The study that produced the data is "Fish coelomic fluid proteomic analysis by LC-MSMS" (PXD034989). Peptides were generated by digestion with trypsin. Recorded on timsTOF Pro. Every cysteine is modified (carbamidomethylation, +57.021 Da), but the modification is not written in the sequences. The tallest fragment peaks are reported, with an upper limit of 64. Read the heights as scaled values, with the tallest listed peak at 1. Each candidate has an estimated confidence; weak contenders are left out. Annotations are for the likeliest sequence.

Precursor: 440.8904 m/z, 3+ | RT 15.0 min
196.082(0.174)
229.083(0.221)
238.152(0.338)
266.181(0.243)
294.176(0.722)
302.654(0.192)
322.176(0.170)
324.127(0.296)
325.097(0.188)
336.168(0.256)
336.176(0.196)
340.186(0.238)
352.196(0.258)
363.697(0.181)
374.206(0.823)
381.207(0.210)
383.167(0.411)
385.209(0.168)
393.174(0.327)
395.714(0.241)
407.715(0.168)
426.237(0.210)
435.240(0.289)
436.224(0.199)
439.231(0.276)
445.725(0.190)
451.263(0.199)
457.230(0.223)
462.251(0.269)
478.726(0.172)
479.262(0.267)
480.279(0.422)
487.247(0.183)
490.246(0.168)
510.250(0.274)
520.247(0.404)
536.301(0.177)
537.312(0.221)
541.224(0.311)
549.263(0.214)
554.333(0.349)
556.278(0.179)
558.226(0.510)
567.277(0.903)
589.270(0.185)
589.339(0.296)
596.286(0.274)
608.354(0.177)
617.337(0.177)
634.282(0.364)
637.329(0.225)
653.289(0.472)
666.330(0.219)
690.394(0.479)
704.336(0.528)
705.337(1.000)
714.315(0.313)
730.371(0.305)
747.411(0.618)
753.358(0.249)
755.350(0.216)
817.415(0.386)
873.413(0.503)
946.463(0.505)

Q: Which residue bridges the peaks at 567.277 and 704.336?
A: A residue mass of 137.059, that of histidine (H), matches the observed gap of 137.059.

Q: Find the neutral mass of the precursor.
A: The calculation (m/z − 1.00728) × 3 returns 1319.649 Da.

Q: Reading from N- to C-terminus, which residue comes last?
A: Lysine, K.

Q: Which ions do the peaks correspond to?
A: 294.176 y2+ +FK; 381.207 y3+ +S; 510.250 y4+ +E; 567.277 y5+ +G; 704.336 y6+ +H; 817.415 y7+ +L; 946.463 y8+ +E; 617.337 b5+; 549.263 y5-H2O+; 690.394 b6-CH4SO+; 747.411 b7-CH4SO+; 589.339 a5+

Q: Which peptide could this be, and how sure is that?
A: M[Oxidation]KVELHGESFK
Estimated confidence: secure

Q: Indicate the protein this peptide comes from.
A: Alpha-2-macroglobulin-like isoform X2 (LOC109067848, A0A9Q9Y0I3, Cyprinus carpio), residues 101 to 111; it is shared, with other genes numbering 10.

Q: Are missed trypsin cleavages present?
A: Yes; the enzyme missed 1, after K2.

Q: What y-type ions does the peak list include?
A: y2, y3, y4, y5, y6, y7 and y8.